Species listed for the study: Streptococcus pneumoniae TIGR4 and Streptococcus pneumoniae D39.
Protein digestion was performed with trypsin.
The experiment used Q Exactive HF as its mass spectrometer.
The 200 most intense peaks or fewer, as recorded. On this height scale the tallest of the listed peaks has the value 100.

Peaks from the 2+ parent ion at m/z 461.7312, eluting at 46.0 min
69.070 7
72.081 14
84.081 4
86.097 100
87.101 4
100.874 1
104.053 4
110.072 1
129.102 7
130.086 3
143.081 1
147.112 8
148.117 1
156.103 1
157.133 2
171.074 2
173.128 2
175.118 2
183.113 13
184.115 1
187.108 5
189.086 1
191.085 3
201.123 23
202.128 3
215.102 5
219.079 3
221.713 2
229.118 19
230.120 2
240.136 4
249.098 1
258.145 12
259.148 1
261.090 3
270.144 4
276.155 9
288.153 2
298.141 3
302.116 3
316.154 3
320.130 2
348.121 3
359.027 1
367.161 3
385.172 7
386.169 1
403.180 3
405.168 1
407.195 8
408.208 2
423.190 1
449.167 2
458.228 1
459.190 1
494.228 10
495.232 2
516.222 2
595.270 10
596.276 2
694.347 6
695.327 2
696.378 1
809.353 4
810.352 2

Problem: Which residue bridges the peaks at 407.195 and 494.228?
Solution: The distance between the peaks is 87.033, which fits the residue mass of serine (S), 87.032.

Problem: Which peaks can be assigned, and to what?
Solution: {"72.081": "V immonium", "84.081": "K-NH3 immonium", "86.097": "L/I immonium", "87.101": "L/I immonium isotope", "104.053": "M immonium", "129.102": "y1-H2O", "130.086": "y1-NH3", "147.112": "y1", "148.117": "y1 isotope", "171.074": "int. TS-H2O", "187.108": "int. DV-CO", "189.086": "int. TS", "191.085": "int. SM-CO", "201.123": "a2", "202.128": "a2 isotope", "215.102": "int. DV", "219.079": "int. SM", "229.118": "b2", "230.120": "b2 isotope", "258.145": "y2-H2O", "259.148": "y2-H2O isotope", "261.090": "int. ME", "270.144": "int. VTS-H2O", "276.155": "y2", "288.153": "int. VTS", "298.141": "y5++", "302.116": "int. TSM-H2O", "320.130": "int. TSM", "348.121": "int. SME", "403.180": "int. DVTS", "407.195": "y3", "449.167": "int. TSME", "494.228": "y4", "495.232": "y4 isotope", "595.270": "y5", "596.276": "y5 isotope", "694.347": "y6"}

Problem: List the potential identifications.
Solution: IDVTSMEK
Assignment confidence: 0.99
Alternatives: n/a

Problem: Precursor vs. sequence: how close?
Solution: By calculation the m/z is 461.7311, which means an error of +0.1 ppm.

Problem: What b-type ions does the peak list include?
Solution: b2.

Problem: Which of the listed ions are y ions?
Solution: y1, y2, y3, y4, y5 and y6.